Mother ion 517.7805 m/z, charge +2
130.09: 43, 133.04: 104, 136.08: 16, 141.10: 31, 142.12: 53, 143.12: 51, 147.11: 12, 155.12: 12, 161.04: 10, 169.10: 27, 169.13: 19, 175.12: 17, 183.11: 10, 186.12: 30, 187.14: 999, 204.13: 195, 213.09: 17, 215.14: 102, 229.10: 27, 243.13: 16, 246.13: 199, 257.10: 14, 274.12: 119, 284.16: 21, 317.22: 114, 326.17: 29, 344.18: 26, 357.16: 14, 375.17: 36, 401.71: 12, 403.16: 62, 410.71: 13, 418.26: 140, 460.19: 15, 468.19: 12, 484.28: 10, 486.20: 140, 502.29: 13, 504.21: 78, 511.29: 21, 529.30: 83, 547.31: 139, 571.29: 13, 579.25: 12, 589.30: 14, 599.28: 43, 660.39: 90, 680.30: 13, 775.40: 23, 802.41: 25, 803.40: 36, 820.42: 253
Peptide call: no reliable match

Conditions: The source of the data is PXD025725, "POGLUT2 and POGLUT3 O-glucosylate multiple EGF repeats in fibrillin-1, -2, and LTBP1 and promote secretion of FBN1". The sample was taken from Homo sapiens. The peptides come from proteins digested with trypsin. Which instrument and fragmentation? Q Exactive and HCD.